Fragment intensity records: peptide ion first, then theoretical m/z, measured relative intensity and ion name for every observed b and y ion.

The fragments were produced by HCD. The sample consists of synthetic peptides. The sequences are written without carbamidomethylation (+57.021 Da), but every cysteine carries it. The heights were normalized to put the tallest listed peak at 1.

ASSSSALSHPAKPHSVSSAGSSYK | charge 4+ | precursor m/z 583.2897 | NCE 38
m/z 147.113 I 0.39 y1
m/z 159.076 I 0.71 b2
m/z 246.108 I 0.10 b3
m/z 310.176 I 0.29 y2
m/z 333.140 I 0.14 b4
m/z 397.208 I 0.14 y3
m/z 420.173 I 0.05 b5
m/z 469.241 I 0.02 y14+++
m/z 484.240 I 0.08 y4
m/z 501.591 I 0.08 y15+++
m/z 541.262 I 0.22 y5
m/z 547.278 I 0.14 y16+++
m/z 555.265 I 0.17 y11++
m/z 576.288 I 0.05 y17+++
m/z 597.299 I 0.02 b19+++
m/z 603.791 I 0.30 y12++
m/z 604.294 I 0.20 b7
m/z 612.299 I 0.17 y6
m/z 613.983 I 0.07 y18+++
m/z 637.662 I 0.09 y19+++
m/z 645.317 I 0.02 b21+++
m/z 666.673 I 0.13 y20+++
m/z 667.839 I 0.14 y13++
m/z 695.684 I 0.14 y21+++
m/z 699.331 I 0.18 y7
m/z 703.357 I 0.09 y14++
m/z 723.360 I 0.03 b15++
m/z 724.694 I 0.16 y22+++
m/z 751.884 I 1.00 y15++
m/z 753.705 I 0.05 y23+++
m/z 786.363 I 0.54 y8
m/z 820.413 I 0.13 y16++
m/z 863.929 I 0.17 y17++
m/z 885.431 I 0.21 y9
m/z 920.471 I 0.10 y18++
m/z 923.956 I 0.03 b20++
m/z 955.990 I 0.04 y19++
m/z 972.463 I 0.39 y10
m/z 999.506 I 0.07 y20++
m/z 1109.522 I 0.08 y11
m/z 1206.575 I 0.47 y12
m/z 1334.670 I 0.03 y13
m/z 1405.707 I 0.03 y14
m/z 1502.760 I 0.08 y15

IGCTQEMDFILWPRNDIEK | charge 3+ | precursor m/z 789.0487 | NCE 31
m/z 147.113 I 0.27 y1
m/z 171.113 I 0.23 b2
m/z 276.155 I 0.24 y2
m/z 331.143 I 0.42 b3
m/z 389.239 I 0.16 y3
m/z 436.235 I 0.08 y7++
m/z 529.275 I 0.18 y8++
m/z 585.817 I 0.10 y9++
m/z 715.893 I 0.35 y11++
m/z 773.407 I 0.30 y12++
m/z 774.410 I 0.11 y6
m/z 838.927 I 0.59 y13++
m/z 871.463 I 1.00 y7
m/z 903.448 I 0.60 y14++
m/z 967.477 I 0.48 y15++
m/z 1018.001 I 0.65 y16++
m/z 1057.542 I 0.51 y8
m/z 1126.527 I 0.43 y18++
m/z 1170.627 I 0.35 y9
m/z 1430.779 I 0.15 y11
m/z 1545.806 I 0.14 y12

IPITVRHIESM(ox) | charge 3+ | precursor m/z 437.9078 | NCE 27
m/z 166.053 I 0.39 y1
m/z 211.144 I 0.13 b2
m/z 253.085 I 0.19 y2
m/z 382.128 I 0.03 y3
m/z 409.256 I 0.09 b7++
m/z 494.748 I 0.07 y8++
m/z 530.319 I 0.06 b9++
m/z 551.290 I 0.14 y9++
m/z 573.835 I 0.03 b10++
m/z 599.816 I 1.00 y10++
m/z 788.372 I 0.03 y6
m/z 817.504 I 0.08 b7
m/z 887.440 I 0.03 y7
m/z 988.488 I 0.16 y8
m/z 1101.572 I 0.02 y9

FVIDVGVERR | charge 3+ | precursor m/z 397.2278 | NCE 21
m/z 166.114 I 0.01 y2++
m/z 175.119 I 0.01 y1
m/z 247.144 I 0.09 b2
m/z 308.680 I 0.01 y5++
m/z 331.220 I 0.02 y2
m/z 358.214 I 0.14 y6++
m/z 360.228 I 0.01 b3
m/z 415.728 I 0.08 y7++
m/z 460.263 I 0.01 y3
m/z 472.270 I 1.00 y8++
m/z 475.255 I 0.01 b4
m/z 521.804 I 0.17 y9++
m/z 559.331 I 0.01 y4
m/z 616.353 I 0.01 y5
m/z 830.448 I 0.01 y7